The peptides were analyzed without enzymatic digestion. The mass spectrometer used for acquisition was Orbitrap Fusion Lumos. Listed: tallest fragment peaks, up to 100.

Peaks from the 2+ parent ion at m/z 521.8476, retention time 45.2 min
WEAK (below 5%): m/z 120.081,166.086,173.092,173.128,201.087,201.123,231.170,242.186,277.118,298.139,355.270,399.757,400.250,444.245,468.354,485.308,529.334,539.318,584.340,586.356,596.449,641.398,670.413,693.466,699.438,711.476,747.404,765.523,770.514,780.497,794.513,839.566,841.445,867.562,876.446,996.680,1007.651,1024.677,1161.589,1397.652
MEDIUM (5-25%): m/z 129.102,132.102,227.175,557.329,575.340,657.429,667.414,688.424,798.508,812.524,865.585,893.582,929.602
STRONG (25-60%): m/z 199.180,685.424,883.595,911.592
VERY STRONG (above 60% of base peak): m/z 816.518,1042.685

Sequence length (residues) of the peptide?
The peptide is 9 residues long.

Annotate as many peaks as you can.
  132.102 y1+
  231.170 y2+
  575.340 y5+
  688.424 y6+
  816.518 y7+
  929.602 y8+
  227.175 b2+
  355.270 b3+
  468.354 b4+
  596.449 b5+
  711.476 b6+
  812.524 b7+
  911.592 b8+
  557.329 y5-H2O+
  670.413 y6-H2O+
  798.508 y7-H2O+
  399.757 y7-H2O++
  400.250 y7-NH3++
  693.466 b6-H2O+
  794.513 b7-H2O+
  893.582 b8-H2O+
  199.180 a2+
  883.595 a8+
  1042.685 precursor+
  173.128 internal TV-CO
  201.123 internal TV
  242.186 internal LK
  444.245 internal KDTV
  485.308 internal KIKD

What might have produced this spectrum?
LLKIKDTVL
Reliability: near certain
Not ruled out: none

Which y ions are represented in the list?
y1, y2, y5, y6, y7 and y8.